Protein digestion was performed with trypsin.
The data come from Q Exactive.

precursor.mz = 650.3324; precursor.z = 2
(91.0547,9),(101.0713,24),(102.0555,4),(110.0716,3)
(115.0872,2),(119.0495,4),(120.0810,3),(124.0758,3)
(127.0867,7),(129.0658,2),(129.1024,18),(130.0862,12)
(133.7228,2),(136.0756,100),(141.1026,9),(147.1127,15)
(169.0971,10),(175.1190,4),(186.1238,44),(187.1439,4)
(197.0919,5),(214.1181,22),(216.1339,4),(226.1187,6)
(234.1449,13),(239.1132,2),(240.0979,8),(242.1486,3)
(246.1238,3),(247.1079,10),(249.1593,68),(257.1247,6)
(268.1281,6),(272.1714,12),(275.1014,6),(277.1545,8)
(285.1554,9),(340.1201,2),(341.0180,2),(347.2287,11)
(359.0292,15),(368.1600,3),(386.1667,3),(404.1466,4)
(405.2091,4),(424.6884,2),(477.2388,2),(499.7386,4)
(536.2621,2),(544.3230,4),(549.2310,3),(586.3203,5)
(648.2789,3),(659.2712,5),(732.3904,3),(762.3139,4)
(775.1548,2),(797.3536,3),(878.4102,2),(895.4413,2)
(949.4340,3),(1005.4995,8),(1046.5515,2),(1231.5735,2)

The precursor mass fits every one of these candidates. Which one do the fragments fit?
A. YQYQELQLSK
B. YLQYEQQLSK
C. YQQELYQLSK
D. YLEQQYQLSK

The answer is B, YLQYEQQLSK.

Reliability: very high
Ions assigned:
147.1127 → y1
234.1449 → y2
347.2287 → y3
732.3904 → y6
277.1545 → b2
405.2091 → b3
129.1024 → y1-H2O
130.0862 → y1-NH3
216.1339 → y2-H2O
586.3203 → y5-NH3
1005.4995 → y8-H2O
249.1593 → a2
242.1486 → internal LQ
257.1247 → internal QQ
386.1667 → internal EQQ
549.2310 → internal QYEQ
101.0713 → imm. Q
102.0555 → imm. E
136.0756 → imm. Y